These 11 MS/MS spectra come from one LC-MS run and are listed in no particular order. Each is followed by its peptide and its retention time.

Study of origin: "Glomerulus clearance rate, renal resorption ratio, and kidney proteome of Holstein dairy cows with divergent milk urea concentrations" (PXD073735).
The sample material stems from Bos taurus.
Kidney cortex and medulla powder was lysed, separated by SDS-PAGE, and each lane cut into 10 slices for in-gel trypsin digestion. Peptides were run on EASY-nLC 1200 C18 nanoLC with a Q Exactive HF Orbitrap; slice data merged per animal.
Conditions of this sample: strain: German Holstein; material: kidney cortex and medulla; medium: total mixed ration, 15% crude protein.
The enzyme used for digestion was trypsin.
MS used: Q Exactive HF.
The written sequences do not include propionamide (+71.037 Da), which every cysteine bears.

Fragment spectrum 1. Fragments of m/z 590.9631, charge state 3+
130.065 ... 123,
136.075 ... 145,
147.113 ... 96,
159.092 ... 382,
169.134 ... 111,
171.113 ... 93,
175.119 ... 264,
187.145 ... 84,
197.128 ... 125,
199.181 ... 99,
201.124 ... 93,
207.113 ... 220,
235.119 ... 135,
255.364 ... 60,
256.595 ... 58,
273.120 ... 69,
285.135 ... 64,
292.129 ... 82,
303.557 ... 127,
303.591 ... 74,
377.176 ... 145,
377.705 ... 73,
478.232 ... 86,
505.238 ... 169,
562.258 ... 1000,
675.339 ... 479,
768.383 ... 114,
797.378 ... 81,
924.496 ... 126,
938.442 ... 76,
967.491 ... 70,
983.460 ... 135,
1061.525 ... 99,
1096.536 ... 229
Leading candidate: AAWPHFSWLLGQSDR
ID confidence: very strong, 99%
Matched peaks:
W immonium	159.092
int LG	171.113
y1	175.119
int PH	235.119
y2-NH3	273.120
int HF	285.135
y3	377.176
y4	505.238
y5	562.258
y6	675.339
int PHFSWL	768.383
b7	797.378
b8	983.460
y9	1061.525
b9	1096.536
RT: 77.0 min

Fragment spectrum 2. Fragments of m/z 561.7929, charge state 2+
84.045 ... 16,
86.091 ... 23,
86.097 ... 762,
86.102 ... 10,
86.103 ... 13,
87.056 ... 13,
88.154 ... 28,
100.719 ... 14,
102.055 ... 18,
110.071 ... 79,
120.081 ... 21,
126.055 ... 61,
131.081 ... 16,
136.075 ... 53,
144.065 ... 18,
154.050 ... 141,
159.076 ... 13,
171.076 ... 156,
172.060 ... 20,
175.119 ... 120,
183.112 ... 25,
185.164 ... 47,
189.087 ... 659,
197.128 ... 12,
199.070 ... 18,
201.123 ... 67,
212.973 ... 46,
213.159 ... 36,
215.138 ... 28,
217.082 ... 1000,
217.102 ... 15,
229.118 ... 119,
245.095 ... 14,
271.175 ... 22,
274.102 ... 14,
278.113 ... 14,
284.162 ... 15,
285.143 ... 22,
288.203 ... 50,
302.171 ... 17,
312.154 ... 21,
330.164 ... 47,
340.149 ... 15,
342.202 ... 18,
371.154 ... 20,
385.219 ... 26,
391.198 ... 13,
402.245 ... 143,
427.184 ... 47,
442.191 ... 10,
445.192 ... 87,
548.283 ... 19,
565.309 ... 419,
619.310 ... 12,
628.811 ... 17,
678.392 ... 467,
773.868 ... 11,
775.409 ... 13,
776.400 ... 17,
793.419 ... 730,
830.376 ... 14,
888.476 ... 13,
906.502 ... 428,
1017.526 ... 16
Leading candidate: SEIDLYNIR
ID confidence: very strong, 99%
Matched peaks:
E-H2O immonium	84.045
L/I immonium	86.097
N immonium	87.056
E immonium	102.055
Y immonium	136.075
y1	175.119
a2	189.087
b2-H2O	199.070
int ID-CO	201.123
b2	217.082
int ID	229.118
y2-NH3	271.175
int YN	278.113
y2	288.203
a3	302.171
b3-H2O	312.154
b3	330.164
int IDL	342.202
y3-NH3	385.219
int LYN	391.198
y3	402.245
b4-H2O	427.184
b4	445.192
y4-NH3	548.283
y4	565.309
y5	678.392
y6-H2O	775.409
y6-NH3	776.400
y6	793.419
y7	906.502
y8-H2O	1017.526
RT: 53.1 min

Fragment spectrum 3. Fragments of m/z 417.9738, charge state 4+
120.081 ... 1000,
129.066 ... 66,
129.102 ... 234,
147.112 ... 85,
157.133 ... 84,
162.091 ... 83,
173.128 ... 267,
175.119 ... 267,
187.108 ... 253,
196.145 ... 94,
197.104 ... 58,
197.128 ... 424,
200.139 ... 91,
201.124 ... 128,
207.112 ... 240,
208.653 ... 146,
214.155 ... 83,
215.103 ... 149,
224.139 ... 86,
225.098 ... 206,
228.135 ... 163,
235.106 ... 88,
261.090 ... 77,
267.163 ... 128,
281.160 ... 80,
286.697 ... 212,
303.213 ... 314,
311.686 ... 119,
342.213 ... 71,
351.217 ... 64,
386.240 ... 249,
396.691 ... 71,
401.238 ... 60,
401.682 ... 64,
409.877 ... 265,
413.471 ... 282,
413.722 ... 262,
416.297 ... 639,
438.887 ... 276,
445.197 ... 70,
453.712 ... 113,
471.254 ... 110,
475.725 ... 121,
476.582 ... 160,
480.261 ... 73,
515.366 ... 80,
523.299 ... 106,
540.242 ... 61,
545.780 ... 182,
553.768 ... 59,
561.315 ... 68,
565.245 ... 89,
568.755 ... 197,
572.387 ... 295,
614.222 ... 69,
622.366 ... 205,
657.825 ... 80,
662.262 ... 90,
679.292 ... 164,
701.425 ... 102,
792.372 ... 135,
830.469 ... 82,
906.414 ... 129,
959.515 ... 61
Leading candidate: QLLSHMEEEGVIKR
ID confidence: very strong, 99%
Matched peaks:
int LS-CO	173.128
y1	175.119
int SH-CO	197.104
y3-NH3++	200.139
int LS	201.124
y3++	208.653
a2	214.155
b2-H2O	224.139
int SH	225.098
int ME	261.090
b5-H2O++	281.160
y5++	286.697
y2	303.213
y6-H2O++	342.213
y6++	351.217
y10+++	409.877
precursor-H2O++++	413.471
precursor-H2O++++ M+1	413.722
y3	416.297
y11+++	438.887
y8-H2O++	471.254
b8-H2O++	475.725
y12+++	476.582
y8++	480.261
y4	515.366
b9-H2O++	540.242
y9++	545.780
b5-H2O	561.315
b10-H2O++	568.755
y5	572.387
y11++	657.825
y6	701.425
y7	830.469
y8	959.515
RT: 36.9 min

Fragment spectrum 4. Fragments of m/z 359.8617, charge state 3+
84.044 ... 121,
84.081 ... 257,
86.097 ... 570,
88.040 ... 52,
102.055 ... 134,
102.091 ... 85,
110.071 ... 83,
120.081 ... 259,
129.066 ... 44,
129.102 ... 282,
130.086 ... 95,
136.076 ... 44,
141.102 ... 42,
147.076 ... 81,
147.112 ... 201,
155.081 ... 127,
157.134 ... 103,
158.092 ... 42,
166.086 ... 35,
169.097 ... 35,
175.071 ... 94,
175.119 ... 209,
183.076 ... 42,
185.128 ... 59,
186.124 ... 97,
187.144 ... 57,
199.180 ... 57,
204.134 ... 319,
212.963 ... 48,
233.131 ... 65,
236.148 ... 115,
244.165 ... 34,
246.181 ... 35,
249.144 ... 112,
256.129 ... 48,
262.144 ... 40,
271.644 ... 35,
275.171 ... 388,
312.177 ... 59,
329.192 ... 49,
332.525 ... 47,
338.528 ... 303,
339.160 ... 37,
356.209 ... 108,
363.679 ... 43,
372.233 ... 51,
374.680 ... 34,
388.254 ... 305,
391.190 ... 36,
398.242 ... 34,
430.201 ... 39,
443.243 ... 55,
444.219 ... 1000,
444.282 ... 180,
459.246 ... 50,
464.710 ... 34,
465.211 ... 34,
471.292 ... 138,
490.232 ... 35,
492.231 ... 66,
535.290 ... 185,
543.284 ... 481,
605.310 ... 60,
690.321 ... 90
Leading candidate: RATDVM[+15.9949]IAGK
ID confidence: very strong, 99%
Matched peaks:
K-NH3 immonium	84.081
L/I immonium	86.097
D immonium	88.040
int AG	129.066
y1-H2O	129.102
y1-NH3	130.086
y1	147.112
int IA-CO	157.134
int IA	185.128
y2-H2O	186.124
y2	204.134
y3	275.171
b3	329.192
precursor-CH4SO+++	338.528
y4	388.254
b4	444.219
y5-CH4SO	471.292
y5	535.290
b5	543.284
b6	690.321
RT: 16.1 min

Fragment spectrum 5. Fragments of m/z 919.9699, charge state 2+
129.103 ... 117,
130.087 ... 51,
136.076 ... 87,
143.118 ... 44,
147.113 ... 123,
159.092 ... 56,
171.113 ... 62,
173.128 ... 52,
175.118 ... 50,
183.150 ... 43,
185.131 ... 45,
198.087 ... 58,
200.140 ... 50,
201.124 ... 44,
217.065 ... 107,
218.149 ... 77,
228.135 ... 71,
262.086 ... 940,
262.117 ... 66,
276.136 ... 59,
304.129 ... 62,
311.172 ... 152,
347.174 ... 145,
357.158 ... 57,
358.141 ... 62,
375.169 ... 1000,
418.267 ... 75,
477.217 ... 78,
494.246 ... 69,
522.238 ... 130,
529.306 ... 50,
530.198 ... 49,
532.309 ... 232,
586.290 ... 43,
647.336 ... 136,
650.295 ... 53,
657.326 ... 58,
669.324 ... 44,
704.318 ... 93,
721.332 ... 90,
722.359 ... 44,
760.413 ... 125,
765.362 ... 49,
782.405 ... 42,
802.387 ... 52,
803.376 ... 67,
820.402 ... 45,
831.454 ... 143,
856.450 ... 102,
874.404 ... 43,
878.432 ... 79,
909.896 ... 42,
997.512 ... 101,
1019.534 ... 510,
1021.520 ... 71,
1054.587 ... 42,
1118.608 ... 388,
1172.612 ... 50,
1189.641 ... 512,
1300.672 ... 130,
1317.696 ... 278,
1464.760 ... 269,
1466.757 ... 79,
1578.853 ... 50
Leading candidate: M[+15.9949]NLFQAVTSALDNSLAK
ID confidence: very strong, 99%
Matched peaks:
y1-H2O	129.103
y1-NH3	130.087
int AV-CO	143.118
y1	147.113
int AV	171.113
b2-CH4SO	198.087
y2-H2O	200.140
y2-NH3	201.124
y2	218.149
int NL	228.135
b2	262.086
int FQ	276.136
b3-CH4SO	311.172
a3	347.174
b3-H2O	357.158
b3-NH3	358.141
b3	375.169
y4	418.267
a4	494.246
b4	522.238
y5	532.309
y6	647.336
b5	650.295
b6	721.332
y7	760.413
b7-H2O	802.387
b7-NH3	803.376
b7	820.402
y8	831.454
y10	1019.534
y11	1118.608
y12-NH3	1172.612
y12	1189.641
y13-NH3	1300.672
y13	1317.696
y14	1464.760
RT: 82.5 min

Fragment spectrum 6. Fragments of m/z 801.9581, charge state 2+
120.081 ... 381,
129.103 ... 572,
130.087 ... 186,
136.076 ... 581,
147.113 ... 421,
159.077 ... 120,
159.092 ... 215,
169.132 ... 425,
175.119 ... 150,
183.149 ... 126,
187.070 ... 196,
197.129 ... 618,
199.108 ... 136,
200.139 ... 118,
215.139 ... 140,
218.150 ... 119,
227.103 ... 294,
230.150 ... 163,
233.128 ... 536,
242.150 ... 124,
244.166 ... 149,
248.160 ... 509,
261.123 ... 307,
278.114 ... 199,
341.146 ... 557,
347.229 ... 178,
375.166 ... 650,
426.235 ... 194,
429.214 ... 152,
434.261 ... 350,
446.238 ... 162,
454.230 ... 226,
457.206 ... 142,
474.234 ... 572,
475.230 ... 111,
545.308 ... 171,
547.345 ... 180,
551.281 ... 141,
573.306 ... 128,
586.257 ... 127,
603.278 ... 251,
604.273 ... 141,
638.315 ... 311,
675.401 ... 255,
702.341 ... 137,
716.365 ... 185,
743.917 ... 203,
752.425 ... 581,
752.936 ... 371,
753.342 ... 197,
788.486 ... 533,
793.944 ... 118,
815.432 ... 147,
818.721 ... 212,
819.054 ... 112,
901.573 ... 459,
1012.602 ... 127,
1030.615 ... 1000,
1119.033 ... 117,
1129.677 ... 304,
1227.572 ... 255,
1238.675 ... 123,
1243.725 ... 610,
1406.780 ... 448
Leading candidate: VPYNVEILQLSVTK
ID confidence: very strong, 99%
Matched peaks:
y1-H2O	129.103
y1-NH3	130.087
Y immonium	136.076
y1	147.113
a2	169.132
b2	197.129
y2-H2O	230.150
int PY-CO	233.128
int LQ	242.150
y2	248.160
int PY	261.123
int YN	278.114
y3	347.229
int PYN	375.166
y4	434.261
a4	446.238
b4-NH3	457.206
b4	474.234
a5	545.308
y5	547.345
b5	573.306
int PYNVE	603.278
y6	675.401
b6	702.341
int PYNVEI	716.365
y13-NH3++	743.917
y13++	752.425
y7	788.486
b7	815.432
y8	901.573
y9-H2O	1012.602
y9	1030.615
y10	1129.677
b11-H2O	1238.675
y11	1243.725
y12	1406.780
RT: 69.4 min

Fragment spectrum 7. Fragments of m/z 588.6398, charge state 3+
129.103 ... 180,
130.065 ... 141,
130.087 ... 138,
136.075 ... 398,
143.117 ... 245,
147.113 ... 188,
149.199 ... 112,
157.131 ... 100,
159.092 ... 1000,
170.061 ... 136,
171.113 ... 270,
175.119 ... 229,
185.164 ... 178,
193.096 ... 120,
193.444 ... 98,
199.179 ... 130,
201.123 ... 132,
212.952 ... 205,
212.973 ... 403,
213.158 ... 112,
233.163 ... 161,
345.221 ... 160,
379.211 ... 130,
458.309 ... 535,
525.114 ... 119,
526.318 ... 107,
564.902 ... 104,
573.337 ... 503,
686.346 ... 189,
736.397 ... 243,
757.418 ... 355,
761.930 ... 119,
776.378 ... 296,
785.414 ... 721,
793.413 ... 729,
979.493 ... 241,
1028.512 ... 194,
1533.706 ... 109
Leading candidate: LVDRDSVWGYDLGLR
ID confidence: very strong, 99%
Matched peaks:
Y immonium	136.075
int LG-CO	143.117
W immonium	159.092
int LG	171.113
y1	175.119
a2	185.164
b2	213.158
y3	345.221
y4	458.309
y5	573.337
b6	686.346
y6	736.397
a7	757.418
y13++	776.378
b7	785.414
y7	793.413
y8	979.493
b9	1028.512
RT: 67.2 min

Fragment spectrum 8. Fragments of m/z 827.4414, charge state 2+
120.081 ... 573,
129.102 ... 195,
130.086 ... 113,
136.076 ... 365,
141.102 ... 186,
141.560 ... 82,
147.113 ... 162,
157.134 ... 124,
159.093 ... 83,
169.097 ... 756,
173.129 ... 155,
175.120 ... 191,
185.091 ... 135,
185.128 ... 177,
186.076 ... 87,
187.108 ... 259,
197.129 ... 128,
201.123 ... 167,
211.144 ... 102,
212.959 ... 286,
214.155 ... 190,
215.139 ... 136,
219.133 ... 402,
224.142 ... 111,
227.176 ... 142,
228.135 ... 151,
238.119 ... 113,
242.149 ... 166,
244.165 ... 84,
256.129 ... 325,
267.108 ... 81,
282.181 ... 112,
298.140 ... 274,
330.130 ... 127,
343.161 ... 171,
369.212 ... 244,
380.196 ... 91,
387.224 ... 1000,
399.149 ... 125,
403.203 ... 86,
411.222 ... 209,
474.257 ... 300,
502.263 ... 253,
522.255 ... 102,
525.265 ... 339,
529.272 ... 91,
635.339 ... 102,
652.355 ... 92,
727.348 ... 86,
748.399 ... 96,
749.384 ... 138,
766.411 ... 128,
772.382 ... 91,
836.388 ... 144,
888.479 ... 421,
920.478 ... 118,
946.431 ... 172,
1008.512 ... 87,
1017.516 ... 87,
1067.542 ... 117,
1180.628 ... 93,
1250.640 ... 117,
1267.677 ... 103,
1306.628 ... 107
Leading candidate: QLPAELNPGFLSPASL
ID confidence: strong, 90%
Matched peaks:
F immonium	120.081
y2-H2O	201.123
a2	214.155
y2	219.133
b2-H2O	224.142
int SPA-H2O	238.119
b2	242.149
int SPA	256.129
int LPA	282.181
int PAE	298.140
int SPAS	343.161
y4-H2O	369.212
y4	387.224
int LPAE	411.222
y5	474.257
int PGFLS	502.263
b5-NH3	522.255
int PAELN	525.265
b6-NH3	635.339
b6	652.355
b7-H2O	748.399
b7-NH3	749.384
b7	766.411
y9	888.479
b9	920.478
b10	1067.542
b11	1180.628
b12-NH3	1250.640
b12	1267.677
RT: 81.8 min

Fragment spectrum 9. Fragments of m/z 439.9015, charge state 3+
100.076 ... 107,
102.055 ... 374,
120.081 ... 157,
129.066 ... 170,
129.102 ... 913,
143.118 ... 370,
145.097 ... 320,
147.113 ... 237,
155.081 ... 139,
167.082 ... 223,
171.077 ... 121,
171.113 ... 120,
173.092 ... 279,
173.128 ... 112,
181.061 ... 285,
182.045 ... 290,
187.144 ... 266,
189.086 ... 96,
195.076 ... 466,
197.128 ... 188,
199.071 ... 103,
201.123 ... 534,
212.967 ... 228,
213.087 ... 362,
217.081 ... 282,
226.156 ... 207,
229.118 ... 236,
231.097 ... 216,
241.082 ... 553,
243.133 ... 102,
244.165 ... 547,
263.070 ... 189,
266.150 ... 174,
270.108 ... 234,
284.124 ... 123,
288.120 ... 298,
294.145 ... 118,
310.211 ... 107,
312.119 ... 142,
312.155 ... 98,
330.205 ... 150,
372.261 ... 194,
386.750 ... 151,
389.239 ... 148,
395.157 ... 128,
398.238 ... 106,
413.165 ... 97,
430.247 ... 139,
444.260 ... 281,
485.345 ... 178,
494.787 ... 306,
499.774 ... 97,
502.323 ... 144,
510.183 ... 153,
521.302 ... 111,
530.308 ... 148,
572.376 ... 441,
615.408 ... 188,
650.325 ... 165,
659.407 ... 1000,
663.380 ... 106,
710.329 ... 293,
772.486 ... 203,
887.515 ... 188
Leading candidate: EEATDLSSLKPK
ID confidence: very strong, 99%
Matched peaks:
a1	102.055
y1-H2O	129.102
y1	147.113
y2-H2O	226.156
a2	231.097
b2-H2O	241.082
y2	244.165
int ATD-H2O	270.108
int ATD	288.120
b3-H2O	312.119
y6++	330.205
y3	372.261
y7++	386.750
b4-H2O	413.165
y8++	444.260
y4	485.345
y9++	494.787
y10-H2O++	521.302
y10++	530.308
y5	572.376
y6	659.407
y7	772.486
y8	887.515
RT: 36.6 min

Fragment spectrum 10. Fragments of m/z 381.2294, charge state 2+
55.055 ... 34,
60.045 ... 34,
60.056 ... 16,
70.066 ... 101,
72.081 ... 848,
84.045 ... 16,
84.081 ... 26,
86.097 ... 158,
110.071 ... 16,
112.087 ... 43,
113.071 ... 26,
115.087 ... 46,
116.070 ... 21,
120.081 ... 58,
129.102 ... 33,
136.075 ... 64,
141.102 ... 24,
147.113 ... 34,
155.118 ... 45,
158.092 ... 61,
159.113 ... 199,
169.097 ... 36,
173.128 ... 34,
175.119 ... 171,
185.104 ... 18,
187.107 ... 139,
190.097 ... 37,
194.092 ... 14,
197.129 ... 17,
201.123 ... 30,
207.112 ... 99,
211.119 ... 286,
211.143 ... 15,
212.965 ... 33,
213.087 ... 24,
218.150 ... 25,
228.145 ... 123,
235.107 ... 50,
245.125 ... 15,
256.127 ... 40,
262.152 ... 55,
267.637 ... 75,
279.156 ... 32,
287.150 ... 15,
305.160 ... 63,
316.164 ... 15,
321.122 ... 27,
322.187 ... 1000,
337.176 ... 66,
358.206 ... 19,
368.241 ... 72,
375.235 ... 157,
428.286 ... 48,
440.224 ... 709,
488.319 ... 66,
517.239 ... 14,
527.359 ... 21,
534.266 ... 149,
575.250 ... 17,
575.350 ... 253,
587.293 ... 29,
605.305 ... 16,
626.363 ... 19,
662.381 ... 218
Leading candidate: VSSLLSR
ID confidence: very strong, 99%
Matched peaks:
S immonium	60.045
V immonium	72.081
L/I immonium	86.097
R-NH3 immonium	112.087
y1-NH3	158.092
a2	159.113
b2-H2O	169.097
y1	175.119
b2	187.107
y2-NH3	245.125
b3-H2O	256.127
y2	262.152
y3-NH3	358.206
y3	375.235
y4	488.319
y5	575.350
y6	662.381
RT: 28.7 min

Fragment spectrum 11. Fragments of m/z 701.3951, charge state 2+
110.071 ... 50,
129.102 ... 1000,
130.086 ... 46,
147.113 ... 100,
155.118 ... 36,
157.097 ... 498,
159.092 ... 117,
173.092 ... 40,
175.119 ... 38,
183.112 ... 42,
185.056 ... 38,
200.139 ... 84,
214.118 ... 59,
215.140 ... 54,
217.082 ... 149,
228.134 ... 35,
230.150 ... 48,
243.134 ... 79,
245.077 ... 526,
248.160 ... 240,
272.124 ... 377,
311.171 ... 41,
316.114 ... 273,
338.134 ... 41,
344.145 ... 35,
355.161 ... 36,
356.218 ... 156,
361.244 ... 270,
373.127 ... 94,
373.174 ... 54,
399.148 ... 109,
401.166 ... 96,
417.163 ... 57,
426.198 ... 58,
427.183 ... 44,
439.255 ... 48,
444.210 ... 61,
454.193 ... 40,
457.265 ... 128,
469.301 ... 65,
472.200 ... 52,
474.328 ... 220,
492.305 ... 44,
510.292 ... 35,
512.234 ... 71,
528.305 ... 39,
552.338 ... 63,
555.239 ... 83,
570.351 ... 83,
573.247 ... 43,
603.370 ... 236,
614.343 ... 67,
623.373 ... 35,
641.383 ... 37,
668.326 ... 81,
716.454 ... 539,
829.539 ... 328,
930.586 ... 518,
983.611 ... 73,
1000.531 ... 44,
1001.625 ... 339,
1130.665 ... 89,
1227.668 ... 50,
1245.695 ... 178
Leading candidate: GVDEATIIEILTK
ID confidence: very strong, 99%
Matched peaks:
a2	129.102
y1-NH3	130.086
y1	147.113
b2	157.097
int AT	173.092
int TI	215.140
int DE-CO	217.082
y2-H2O	230.150
int IE	243.134
int DE	245.077
y2	248.160
b3	272.124
int DEA	316.114
int VDE	344.145
int IIE	356.218
y3	361.244
a4	373.174
b4	401.166
int DEAT	417.163
a5	444.210
b5-H2O	454.193
int TIIE	457.265
int IIEI	469.301
b5	472.200
y4	474.328
y9-H2O++	492.305
b6-H2O	555.239
b6	573.247
y5	603.370
y11-H2O++	614.343
b7-H2O	668.326
y6	716.454
y7	829.539
y8	930.586
y9-H2O	983.611
y9	1001.625
y10	1130.665
y11	1245.695
RT: 81.4 min